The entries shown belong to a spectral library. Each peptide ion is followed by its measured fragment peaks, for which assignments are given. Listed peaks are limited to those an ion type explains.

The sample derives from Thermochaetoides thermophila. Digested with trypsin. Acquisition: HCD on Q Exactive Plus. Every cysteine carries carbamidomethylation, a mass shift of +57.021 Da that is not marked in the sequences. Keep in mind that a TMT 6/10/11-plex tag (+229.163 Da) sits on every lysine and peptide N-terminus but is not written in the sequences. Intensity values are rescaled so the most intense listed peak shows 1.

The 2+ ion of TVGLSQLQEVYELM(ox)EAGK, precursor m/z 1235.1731
230.170(0.28) "cleaved tag"
331.216(0.13) "b1"
376.274(0.13) "y1"
402.288(0.04) "a2"
430.285(0.14) "b2"
433.296(0.17) "y2"
487.306(0.16) "b3"
504.333(0.15) "y3"
572.395(0.08) "a4"
600.391(0.16) "b4"
615.361(0.02) "y4-H2O"
633.377(0.10) "y4"
687.423(0.15) "b5"
716.413(0.12) "y5-CH4SO"
780.410(0.03) "y5"
787.483(0.04) "a6"
797.469(0.06) "b6-H2O"
815.481(0.19) "b6"
829.495(0.11) "y6-CH4SO"
893.497(0.03) "y6"
900.571(0.03) "a7"
928.566(0.20) "b7"
958.542(0.08) "y7-CH4SO"
1038.613(0.03) "b8-H2O"
1056.620(0.15) "b8"
1121.601(0.15) "y8-CH4SO"
1157.668(0.04) "a9"
1185.666(0.19) "b9"
1203.167(1.00) "precursor-CH4SO²⁺"
1220.673(0.07) "y9-CH4SO"
1226.156(0.04) "precursor-H2O²⁺"
1226.651(0.07) "precursor-NH3²⁺"
1256.732(0.04) "a10"
1284.734(0.13) "b10"
1349.714(0.08) "y10-CH4SO"
1447.792(0.03) "b11"
1477.778(0.06) "y11-CH4SO"
1576.833(0.06) "b12"
1590.853(0.05) "y12-CH4SO"
1689.930(0.03) "b13"
Confidence: 0.90